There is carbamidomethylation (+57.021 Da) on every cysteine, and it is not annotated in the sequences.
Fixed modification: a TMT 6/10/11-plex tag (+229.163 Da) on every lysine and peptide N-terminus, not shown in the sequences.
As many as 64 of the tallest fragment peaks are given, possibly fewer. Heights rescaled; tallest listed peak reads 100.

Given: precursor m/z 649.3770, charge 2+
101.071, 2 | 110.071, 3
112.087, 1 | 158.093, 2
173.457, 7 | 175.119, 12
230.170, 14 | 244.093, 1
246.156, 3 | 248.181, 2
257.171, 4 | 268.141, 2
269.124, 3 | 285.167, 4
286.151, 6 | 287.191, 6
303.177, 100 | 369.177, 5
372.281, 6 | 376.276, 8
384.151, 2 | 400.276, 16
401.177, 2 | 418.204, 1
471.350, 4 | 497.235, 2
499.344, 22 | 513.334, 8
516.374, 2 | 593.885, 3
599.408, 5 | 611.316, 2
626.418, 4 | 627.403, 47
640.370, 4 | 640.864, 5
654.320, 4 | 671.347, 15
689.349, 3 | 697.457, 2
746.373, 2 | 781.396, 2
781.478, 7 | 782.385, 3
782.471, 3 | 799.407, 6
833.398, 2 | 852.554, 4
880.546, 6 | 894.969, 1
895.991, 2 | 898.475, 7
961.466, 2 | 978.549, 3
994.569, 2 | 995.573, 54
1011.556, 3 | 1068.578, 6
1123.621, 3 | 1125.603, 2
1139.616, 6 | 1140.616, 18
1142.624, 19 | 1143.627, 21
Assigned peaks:
* 175.119 = y1 +R
* 303.177 = y2 +Q
* 418.204 = y3 +D
* 671.347 = y6 +PGV
* 799.407 = y7 +Q
* 898.475 = y8 +V
* 1011.556 = y9 +L
* 287.191 = b1 +G
* 400.276 = b2 +L
* 499.344 = b3 +V
* 627.403 = b4 +Q
* 781.478 = b6 +PG
* 880.546 = b7 +V
* 995.573 = b8 +D
* 1123.621 = b9 +Q
* 158.093 = y1-NH3
* 285.167 = y2-H2O
* 286.151 = y2-NH3
* 401.177 = y3-NH3
* 654.320 = y6-NH3
* 781.396 = y7-H2O
* 782.385 = y7-NH3
* 978.549 = b8-NH3
* 372.281 = a2
* 471.350 = a3
* 599.408 = a4
* 852.554 = a7
* 640.370 = precursor-H2O²⁺
* 640.864 = precursor-NH3²⁺
* 244.093 = internal DQ
* 369.177 = internal PGVD
* 497.235 = internal PGVDQ
* 101.071 = Imm-Q
* 112.087 = Imm-R-NH3
* 230.170 = cleaved tag
Best candidate: GLVQPGVDQR
Match probability: 99%
Competing matches: none found
Chemical formula: C53[13C]4H97N16[15N]O17; Bond coverage: 8 of 9; Organism: Homo sapiens; Measured neutral mass: 1296.739 Da

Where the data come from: Sample organism: Homo sapiens. enzyme=trypsin. MS2 spectra: HCD, acquired on Orbitrap Fusion.